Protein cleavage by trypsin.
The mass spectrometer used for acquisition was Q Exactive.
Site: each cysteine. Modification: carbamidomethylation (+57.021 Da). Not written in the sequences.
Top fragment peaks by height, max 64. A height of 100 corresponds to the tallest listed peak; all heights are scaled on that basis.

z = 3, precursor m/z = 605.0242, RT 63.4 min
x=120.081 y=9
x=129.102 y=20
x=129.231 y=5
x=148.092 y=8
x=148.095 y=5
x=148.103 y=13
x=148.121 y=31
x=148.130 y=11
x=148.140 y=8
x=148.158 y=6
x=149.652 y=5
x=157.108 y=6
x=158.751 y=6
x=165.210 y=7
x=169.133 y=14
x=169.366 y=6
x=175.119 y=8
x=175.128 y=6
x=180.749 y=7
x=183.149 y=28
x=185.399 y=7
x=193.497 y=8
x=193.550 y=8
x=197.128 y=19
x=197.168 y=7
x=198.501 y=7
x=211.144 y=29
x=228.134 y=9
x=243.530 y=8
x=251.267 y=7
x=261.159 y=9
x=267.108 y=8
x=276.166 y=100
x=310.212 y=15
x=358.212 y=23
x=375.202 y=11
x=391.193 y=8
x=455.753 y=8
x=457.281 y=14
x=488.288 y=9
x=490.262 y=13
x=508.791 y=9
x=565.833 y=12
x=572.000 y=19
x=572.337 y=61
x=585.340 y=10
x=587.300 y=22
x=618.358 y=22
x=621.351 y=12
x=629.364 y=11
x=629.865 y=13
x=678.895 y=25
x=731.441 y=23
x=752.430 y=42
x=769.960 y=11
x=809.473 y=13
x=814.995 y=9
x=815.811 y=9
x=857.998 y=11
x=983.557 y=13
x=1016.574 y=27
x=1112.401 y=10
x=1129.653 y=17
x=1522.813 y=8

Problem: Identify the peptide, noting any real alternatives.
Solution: {"VPLFVQIGEVIKVDTR": "secure"}

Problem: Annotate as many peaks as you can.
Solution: 120.081 immonium F, 157.108 y1-H2O, 169.133 a2, 175.119 y1, 183.149 int. PL-CO, 197.128 b2, 211.144 int. PL, 228.134 int. VQ, 261.159 int. LF, 276.166 y2, 310.212 b3, 358.212 int. PLF, 375.202 int. FVQ, 391.193 y3, 457.281 b4, 488.288 int. LFVQ, 490.262 y4, 508.791 y9 2+, 572.000 y15 3+, 585.340 int. PLFVQ, 618.358 y5, 629.364 y11 2+, 629.865 y11 2+ M+1, 678.895 y12 2+, 731.441 y6, 752.430 y13 2+, 983.557 b9, 1016.574 y9, 1129.653 y10